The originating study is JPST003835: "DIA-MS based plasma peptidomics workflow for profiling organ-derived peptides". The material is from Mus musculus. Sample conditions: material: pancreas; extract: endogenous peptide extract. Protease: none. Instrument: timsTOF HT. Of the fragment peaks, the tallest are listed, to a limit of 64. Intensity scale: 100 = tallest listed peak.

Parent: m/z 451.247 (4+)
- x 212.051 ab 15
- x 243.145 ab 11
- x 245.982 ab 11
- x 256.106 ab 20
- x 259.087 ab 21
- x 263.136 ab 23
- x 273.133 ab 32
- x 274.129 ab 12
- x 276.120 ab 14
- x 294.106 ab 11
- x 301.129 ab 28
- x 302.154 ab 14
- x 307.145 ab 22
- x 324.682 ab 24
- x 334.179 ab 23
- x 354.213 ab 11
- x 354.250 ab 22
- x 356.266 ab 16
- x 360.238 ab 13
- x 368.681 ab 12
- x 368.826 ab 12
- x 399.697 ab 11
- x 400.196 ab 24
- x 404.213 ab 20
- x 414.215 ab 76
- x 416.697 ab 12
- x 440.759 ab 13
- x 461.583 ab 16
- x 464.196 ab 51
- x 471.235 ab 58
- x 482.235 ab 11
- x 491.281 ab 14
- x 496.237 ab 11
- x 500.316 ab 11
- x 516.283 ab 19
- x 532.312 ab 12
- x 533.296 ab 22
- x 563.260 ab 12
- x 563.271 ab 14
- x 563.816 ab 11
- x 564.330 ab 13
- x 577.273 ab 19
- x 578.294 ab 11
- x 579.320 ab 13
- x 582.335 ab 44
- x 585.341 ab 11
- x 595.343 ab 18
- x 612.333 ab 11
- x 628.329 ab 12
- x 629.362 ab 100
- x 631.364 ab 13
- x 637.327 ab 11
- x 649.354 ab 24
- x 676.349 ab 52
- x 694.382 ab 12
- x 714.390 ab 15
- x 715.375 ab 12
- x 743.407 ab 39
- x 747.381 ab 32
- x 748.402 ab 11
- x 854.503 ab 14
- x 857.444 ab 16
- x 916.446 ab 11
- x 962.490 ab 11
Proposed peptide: VLYHYVAVNNPKKQE
Posterior probability: 0.99
Monoisotopic mass: 1800.9523 Da | Matched intensity: 42% | Cleavages seen: 7 of 14 | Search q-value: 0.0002 | Source protein: Dolichyl-diphosphooligosaccharide--protein glycosyltransferase subunit 4 (Ost4, Q99LX8) | Protein positions: 23-37 | Measured neutral mass: 1800.959 Da | Residues the ladder does not order: V1-Y5, V6-V8, Q14-E15
What each peak is:
* 276.120 = y2
* 334.179 = int(YVA)
* 354.250 = int(PKK)
* 400.196 = int(HYV)
* 404.213 = y3
* 414.215 = int(LYH)
* 464.196 = int(YHY)
* 471.235 = int(HYVA)
* 532.312 = y4
* 563.260 = int(YHYV)
* 563.816 = y10++
* 578.294 = b10-H2O++
* 612.333 = y5-NH3
* 629.362 = y5
* 676.349 = b5
* 743.407 = y6
* 857.444 = y7